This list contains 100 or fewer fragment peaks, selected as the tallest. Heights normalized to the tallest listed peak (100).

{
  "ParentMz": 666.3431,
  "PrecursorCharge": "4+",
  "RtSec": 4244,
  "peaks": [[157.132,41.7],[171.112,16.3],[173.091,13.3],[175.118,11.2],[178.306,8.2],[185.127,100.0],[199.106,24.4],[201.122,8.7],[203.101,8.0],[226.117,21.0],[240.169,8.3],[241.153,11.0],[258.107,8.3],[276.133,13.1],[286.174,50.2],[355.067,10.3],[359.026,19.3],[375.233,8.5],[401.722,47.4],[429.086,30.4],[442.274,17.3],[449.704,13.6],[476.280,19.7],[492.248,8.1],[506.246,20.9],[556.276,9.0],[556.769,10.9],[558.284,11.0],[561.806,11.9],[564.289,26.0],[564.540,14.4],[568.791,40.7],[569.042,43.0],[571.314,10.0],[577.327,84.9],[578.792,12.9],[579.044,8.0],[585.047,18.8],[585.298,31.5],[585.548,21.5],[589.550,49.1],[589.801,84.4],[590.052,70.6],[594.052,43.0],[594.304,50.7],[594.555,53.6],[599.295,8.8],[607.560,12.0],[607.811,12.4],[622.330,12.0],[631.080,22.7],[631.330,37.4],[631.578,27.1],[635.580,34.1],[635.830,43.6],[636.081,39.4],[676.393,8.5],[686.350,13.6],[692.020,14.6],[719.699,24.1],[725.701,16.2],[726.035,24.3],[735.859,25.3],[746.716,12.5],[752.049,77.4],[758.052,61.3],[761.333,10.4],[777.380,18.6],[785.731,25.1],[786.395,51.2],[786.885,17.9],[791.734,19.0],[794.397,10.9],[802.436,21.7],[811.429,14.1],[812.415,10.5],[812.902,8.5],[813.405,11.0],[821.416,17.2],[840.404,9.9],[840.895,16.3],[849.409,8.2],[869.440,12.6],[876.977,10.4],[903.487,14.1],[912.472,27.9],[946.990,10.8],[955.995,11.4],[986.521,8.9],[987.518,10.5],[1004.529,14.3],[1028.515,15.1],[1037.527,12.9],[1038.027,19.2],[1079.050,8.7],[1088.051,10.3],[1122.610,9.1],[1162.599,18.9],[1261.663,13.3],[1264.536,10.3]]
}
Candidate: unknown
Observed mass: 2661.343 Da

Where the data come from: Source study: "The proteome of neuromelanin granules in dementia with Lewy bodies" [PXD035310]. Organism(s): Homo sapiens. Digested with trypsin. Spectra from Orbitrap Fusion Lumos, fragmentation method HCD.